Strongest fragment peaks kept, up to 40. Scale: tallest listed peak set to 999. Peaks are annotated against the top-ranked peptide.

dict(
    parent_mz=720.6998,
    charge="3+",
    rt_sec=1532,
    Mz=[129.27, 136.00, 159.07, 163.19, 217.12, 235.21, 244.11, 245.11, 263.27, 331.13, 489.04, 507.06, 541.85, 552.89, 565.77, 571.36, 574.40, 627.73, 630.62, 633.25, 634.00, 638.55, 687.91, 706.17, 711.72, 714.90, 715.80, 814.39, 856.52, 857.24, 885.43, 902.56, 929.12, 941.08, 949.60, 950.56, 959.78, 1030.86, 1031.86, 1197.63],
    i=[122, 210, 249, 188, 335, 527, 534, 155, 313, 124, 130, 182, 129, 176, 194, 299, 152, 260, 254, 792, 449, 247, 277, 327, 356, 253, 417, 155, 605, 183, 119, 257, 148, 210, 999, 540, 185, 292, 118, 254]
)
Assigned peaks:
244.11 → y2
331.13 → y3
217.12 → y4^2
902.56 → y8
856.52 → y15^2
949.60 → y16^2
687.91 → y17^3
263.27 → b2
814.39 → b13^2
129.27 → y1-H2O
885.43 → y8-NH3
235.21 → a2
1030.86 → y9 or y17^2
714.90 → p-H2O^3
136.00 → imm(Y)
159.07 → imm(W)
Interpretation: VYWHREGTTQQLQTTSPK [fairly high]
Modified residues: none
Calculated monoisotopic mass: 2159.0760 Da
Error: +0.7 ppm
Cleavages seen: 8 of 17
Species: Mus musculus
Residues whose order the peaks leave open: H4-Q10, Q11-Q13, P17-K18

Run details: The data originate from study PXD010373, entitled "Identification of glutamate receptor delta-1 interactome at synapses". Sample organism: Mus musculus. Sample conditions: strain: Swiss; material: brain synaptic membrane fraction; time: postnatal day 15; extract: immunoprecipitation, on-bead tryptic digest. Protease for the digest: trypsin. For these measurements the instrument was Orbitrap Fusion Lumos and fragmentation was done by HCD. The fragment scans are low resolution (about ±0.5 m/z).